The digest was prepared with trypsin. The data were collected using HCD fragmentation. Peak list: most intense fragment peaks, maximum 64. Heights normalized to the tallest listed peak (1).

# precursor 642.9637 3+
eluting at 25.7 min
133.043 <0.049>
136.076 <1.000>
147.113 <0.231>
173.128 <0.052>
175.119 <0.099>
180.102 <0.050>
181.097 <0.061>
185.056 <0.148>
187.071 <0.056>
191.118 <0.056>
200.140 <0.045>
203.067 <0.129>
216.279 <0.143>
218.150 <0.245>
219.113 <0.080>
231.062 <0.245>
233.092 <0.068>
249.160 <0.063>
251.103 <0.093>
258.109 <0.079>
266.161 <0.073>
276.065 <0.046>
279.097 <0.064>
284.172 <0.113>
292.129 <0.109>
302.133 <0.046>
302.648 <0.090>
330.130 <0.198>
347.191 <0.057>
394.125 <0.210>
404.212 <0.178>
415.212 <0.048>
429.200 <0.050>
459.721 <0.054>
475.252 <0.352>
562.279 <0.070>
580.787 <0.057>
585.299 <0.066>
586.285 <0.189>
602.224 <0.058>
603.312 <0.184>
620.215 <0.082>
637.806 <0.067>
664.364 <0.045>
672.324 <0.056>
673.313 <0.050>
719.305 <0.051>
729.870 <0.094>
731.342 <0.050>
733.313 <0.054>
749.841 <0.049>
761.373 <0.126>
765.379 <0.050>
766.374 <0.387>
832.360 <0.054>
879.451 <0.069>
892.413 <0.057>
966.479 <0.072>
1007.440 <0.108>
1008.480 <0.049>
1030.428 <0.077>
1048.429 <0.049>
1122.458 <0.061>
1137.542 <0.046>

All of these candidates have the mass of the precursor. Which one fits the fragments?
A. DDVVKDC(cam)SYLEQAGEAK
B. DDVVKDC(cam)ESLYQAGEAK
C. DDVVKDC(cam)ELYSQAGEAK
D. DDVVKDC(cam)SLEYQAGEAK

Select B (DDVVKDC(cam)ESLYQAGEAK).

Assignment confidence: confident
Labelled peaks:
  133.043 immonium C(cam)
  136.076 immonium Y
  147.113 y1
  187.071 internal GE
  200.140 y2-H2O
  203.067 a2
  218.150 y2
  231.062 b2
  258.109 internal AGE
  276.065 internal DC(cam)
  292.129 internal YQ
  302.133 a3
  330.130 b3
  347.191 y3
  404.212 y4
  429.200 b4
  475.252 y5
  585.299 y6-H2O
  586.285 y6-NH3
  603.312 y6
  672.324 b6
  749.841 y13 2+
  766.374 y7
  832.360 b7
  879.451 y8
  966.479 y9
  1030.428 b9-H2O
  1048.429 b9
Probably co-isolated: YDDMAQFMHK/2 at m/z 643.27, with b2 279.097, y2 284.172, b3 394.125, y3 415.212, y4 562.279, y6 761.373, y7 892.413, y8 1007.440